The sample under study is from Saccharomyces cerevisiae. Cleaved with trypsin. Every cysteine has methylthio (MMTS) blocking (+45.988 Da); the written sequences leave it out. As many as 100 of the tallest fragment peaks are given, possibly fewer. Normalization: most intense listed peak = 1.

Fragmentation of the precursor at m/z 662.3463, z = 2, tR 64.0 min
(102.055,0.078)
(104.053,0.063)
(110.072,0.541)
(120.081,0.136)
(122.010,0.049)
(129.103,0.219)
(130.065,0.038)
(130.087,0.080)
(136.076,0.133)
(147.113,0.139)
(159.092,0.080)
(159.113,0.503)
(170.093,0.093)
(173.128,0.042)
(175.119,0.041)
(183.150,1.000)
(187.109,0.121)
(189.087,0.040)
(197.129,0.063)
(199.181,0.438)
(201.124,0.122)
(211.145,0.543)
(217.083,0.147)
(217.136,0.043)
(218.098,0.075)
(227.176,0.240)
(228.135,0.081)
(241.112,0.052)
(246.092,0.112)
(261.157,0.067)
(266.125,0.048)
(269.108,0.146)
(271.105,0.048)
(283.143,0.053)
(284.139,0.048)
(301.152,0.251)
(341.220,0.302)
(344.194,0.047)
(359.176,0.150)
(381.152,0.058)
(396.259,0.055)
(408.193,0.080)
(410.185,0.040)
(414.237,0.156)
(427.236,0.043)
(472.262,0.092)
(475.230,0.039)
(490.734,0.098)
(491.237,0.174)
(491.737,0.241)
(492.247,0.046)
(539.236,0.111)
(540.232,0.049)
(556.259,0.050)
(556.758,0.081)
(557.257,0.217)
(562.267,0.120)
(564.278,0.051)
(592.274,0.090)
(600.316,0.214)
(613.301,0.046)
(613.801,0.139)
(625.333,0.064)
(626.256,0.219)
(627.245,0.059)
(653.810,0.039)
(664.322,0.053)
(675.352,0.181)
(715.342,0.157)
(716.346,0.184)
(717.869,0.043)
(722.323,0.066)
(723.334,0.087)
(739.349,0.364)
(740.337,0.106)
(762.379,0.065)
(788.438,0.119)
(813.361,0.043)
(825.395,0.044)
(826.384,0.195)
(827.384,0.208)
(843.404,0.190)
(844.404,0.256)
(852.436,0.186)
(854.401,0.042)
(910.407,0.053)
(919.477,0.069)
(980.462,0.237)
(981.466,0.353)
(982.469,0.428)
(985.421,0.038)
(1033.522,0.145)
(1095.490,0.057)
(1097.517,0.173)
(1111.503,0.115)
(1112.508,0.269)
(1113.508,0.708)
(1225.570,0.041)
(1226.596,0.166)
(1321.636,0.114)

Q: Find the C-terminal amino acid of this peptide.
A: Lysine, symbol K.

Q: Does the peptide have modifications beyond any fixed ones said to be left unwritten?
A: Yes. Modification list: oxidation on M9.

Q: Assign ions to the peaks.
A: 104.053 = immonium M, 129.103 = y_1-H2O, 130.087 = y_1-NH3, 147.113 = y_1, 199.181 = a_2, 227.176 = b_2, 261.157 = y_2, 341.220 = b_3, 344.194 = y_3-CH4SO, 408.193 = y_3, 472.262 = b_4, 492.247 = y_8 2+, 539.236 = y_4, 562.267 = y_5-CH4SO, 675.352 = y_6-CH4SO, 722.323 = y_6-NH3, 739.349 = y_6, 788.438 = y_7-CH4SO, 852.436 = y_7, 919.477 = y_8-CH4SO, 1033.522 = y_9-CH4SO, 1097.517 = y_9

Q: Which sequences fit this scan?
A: LLNMILSMM(ox)NK
Reliability: 0.95

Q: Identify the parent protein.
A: Small ribosomal subunit protein uS3m (VAR1, P02381), residues 5 to 15.

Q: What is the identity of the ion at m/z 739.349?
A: The ion y_6 gives the peak at m/z 739.349; it corresponds to the last 6 residues (LSMMNK), charge 1+.